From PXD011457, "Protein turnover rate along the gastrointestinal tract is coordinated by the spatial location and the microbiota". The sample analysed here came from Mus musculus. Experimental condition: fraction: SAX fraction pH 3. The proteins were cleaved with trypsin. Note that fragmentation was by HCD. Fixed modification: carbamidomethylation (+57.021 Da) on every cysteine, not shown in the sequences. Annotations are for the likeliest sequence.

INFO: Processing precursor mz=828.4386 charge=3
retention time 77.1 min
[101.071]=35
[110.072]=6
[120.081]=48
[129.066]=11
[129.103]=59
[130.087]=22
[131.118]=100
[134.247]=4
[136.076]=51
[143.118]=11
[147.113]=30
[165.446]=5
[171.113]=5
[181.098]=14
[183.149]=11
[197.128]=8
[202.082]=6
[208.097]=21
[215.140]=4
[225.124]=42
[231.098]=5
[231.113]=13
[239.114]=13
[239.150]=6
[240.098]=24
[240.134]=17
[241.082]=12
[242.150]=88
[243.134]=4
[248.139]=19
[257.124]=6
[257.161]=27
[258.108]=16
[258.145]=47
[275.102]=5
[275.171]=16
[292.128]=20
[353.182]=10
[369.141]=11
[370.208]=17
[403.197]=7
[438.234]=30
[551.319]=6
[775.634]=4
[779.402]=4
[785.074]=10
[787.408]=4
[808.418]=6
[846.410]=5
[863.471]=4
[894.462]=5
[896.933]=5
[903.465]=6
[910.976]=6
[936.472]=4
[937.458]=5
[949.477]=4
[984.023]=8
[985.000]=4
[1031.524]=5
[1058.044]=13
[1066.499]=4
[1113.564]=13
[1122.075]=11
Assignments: 101.071: immonium Q | 120.081: immonium F | 129.103: y1-H2O | 130.087: y1-NH3 | 136.076: immonium Y | 147.113: y1 | 215.140: EL-CO internal | 225.124: b2-NH3 | 240.098: EQ-H2O internal | 242.150: b2 | 243.134: EL internal | 257.124: QQ internal | 257.161: y2-H2O | 258.108: EQ internal | 258.145: y2-NH3 | 275.171: y2 | 292.128: YQ internal | 353.182: b3-NH3 | 370.208: b3 | 438.234: y3 | 551.319: y4 | 808.418: y6 | 937.458: y7 | 984.023: y15++ | 1066.499: y8
ID: LQQFFNERILKEEQELYQK
Chance of being right: 0.99
Next best: none close
Modified residues: none
Theoretical neutral mass: 2482.2856 Da
Error: +3.4 ppm
Backbone bonds with an ion: 10 of 18
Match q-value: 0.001
Protein's organism: Mus musculus
Stretches of unproven order: L1-Q2, F5-K11, Q14-E15